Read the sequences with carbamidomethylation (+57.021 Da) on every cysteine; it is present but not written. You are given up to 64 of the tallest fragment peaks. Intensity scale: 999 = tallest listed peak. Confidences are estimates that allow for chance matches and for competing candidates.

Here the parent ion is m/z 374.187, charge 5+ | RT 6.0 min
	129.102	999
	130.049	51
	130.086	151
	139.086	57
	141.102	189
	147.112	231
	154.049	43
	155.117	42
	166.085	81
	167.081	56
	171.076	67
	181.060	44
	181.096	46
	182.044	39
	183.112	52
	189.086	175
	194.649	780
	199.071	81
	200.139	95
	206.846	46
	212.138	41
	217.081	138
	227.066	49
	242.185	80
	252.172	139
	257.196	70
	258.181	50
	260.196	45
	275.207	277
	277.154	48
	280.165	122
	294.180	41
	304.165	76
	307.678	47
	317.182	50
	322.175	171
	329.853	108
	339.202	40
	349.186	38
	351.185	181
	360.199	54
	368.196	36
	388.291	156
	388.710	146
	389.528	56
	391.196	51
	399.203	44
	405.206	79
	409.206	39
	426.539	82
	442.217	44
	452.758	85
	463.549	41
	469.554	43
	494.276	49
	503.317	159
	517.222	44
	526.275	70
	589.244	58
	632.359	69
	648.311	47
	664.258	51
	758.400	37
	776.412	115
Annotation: 129.102: y1-H2O+, 194.649: y3++, 275.207: y2+, 147.112: y1+, 351.185: y9+++, 189.086: SE-CO internal, 503.317: y4+, 388.291: y3+, 130.086: y1-NH3+, 388.710: y7++, 217.081: SE internal, 776.412: y7+, 200.139: a2+, 452.758: y8++, 199.071: SE-H2O internal, 242.185: LK internal, 257.196: y2-H2O+, 526.275: y9++, 632.359: y5+, 389.528: y10+++, 360.199: y6++, 258.181: y2-NH3+, 494.276: y9-CH4SO++, 307.678: y5-H2O++, 648.311: y11++, 339.202: b3-NH3+, 758.400: y7-H2O+
Leading candidate: NLKSEEDM(+15.99)KGSEDLKK
Certainty: 0.99
Mods: oxidation on M8 | Share of listed intensity explained: 65% | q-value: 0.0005 | Protein: Myoglobin (Mb, P04247) | Residues: 49-64 | Species: Mus musculus | Stretches of unproven order: N1-E5

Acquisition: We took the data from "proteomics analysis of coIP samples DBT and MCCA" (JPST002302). Sample source (organism): Mus musculus. Conditions of this sample: treatment: anti-DBT antibody pull-down. Digestion of the proteins employed trypsin. Fragmentation: HCD; instrument: Q Exactive.